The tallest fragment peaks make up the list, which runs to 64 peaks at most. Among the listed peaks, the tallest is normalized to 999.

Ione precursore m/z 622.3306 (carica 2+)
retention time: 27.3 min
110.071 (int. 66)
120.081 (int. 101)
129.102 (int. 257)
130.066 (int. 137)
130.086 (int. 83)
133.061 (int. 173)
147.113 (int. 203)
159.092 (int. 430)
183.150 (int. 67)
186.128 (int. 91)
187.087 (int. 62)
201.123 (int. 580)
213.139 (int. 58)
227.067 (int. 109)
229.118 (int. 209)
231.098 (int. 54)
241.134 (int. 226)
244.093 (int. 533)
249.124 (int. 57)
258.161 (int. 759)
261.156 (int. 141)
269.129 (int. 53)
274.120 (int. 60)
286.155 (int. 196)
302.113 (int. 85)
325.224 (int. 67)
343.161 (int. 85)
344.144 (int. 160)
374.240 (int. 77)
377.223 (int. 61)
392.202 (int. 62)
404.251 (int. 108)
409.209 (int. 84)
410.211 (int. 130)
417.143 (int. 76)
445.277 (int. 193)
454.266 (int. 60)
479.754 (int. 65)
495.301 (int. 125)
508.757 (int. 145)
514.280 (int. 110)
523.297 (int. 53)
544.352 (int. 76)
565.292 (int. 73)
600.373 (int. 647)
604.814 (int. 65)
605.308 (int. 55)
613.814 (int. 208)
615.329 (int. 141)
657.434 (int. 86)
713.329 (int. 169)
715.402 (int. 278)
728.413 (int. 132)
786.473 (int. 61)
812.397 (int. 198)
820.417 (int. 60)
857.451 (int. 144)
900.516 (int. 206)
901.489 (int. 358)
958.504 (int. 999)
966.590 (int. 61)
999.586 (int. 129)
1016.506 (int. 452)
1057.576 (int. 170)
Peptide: WVTEITHMVK - 99%
Modified residues: none; Formula: C57H90N14O15S; Theoretical neutral mass: 1242.6431 Da; Share of listed intensity explained: 36%; Protein match: Cell division inhibitor (Celly_3172, F0REH4); Residues: 69-78; Organism: Cellulophaga lytica; Observed mass: 1242.647 Da; Residues whose order the peaks leave open: M8-V9
Fragment annotation:
y1 +K: 147.113
y3 +MV: 377.223
y4 +H: 514.280
y5 +T: 615.329
y6 +I: 728.413
y7 +E: 857.451
y8 +T: 958.504
y8(2+): 479.754
y9 +V: 1057.576
b2 +WV: 286.155
y1-18: 129.102
y1-17: 130.086
a2: 258.161
parent-17(2+): 613.814
imm. H: 110.071
imm. W: 159.092
Probable second peptide in the scan: DQVNELVALNK/2 at m/z 621.84, with b2 244.093, y2 261.156, b3 343.161, y3 374.240, y4 445.277, y6 657.434, y7 786.473, y8 900.516, y9 999.586

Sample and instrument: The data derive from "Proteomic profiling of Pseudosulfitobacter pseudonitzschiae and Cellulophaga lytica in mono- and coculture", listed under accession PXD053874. The study covers Cellulophaga lytica and Pseudosulfitobacter pseudonitzschiae. The study examines how coculture on agar affects the proteomes of the marine bacteria Pseudosulfitobacter pseudonitzschiae SW and Cellulophaga lytica PlyA2, which interact through microbial hitchhiking. Monocultures of each strain and cocultures were grown on rich marine agar, with four biological replicate plates per condition, and analysed by label-free shotgun proteomics. Sample details: material: cells from agar colonies; medium: RMAR agar (1.2% agar). Enzyme: trypsin. Instrument and fragmentation method: Orbitrap Exploris 480, HCD.